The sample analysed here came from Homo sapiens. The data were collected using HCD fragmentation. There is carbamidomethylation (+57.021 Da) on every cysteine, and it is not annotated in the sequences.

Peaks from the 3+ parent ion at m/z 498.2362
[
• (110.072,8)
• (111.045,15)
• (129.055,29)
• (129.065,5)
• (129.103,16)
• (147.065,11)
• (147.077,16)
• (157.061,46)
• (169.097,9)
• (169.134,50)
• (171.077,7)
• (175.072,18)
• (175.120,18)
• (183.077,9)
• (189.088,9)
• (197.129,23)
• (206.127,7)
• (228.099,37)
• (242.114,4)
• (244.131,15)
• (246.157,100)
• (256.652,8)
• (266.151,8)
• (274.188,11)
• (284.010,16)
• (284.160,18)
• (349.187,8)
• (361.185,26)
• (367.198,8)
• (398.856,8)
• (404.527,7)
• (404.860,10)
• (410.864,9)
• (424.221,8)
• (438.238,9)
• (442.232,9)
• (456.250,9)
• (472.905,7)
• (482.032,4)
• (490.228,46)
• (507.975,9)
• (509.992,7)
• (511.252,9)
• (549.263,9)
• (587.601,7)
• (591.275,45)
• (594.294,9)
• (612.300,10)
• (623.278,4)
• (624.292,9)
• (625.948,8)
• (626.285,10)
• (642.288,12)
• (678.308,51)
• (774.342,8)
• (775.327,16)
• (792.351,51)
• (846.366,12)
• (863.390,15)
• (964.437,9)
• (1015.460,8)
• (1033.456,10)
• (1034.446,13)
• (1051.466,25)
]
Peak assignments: 175.120 is y1 +R, 246.157 is y2 +A, 361.185 is y3 +D, 490.228 is y4 +E, 591.275 is y5 +T, 678.308 is y6 +S, 792.351 is y7 +N, 863.390 is y8 +A, 964.437 is y9 +T, 1051.466 is y10 +S, 175.072 is b2 +SS, 442.232 is b5 +APV, 774.342 is y7-H2O, 775.327 is y7-NH3, 846.366 is y8-NH3, 1033.456 is y10-H2O, 1034.446 is y10-NH3, 157.061 is b2-H2O, 228.099 is b3-H2O, 424.221 is b5-H2O, 511.252 is b6-H2O, 612.300 is b7-H2O, 147.077 is a2, 169.097 is AP internal, 169.134 is PV-CO internal, 171.077 is ST-H2O internal, 189.088 is ST internal, 197.129 is PV internal, 266.151 is PVS-H2O internal, 284.160 is PVS internal, 456.250 is PVSTA internal
Peptide matches:
* SSAPVSTANSTEDAR (prob. 99%)
Modified residues: none; Elemental formula: C58H97N19O27; Bonds covered: 11 of 14; Taxon: Homo sapiens; Neutral mass: 1491.687 Da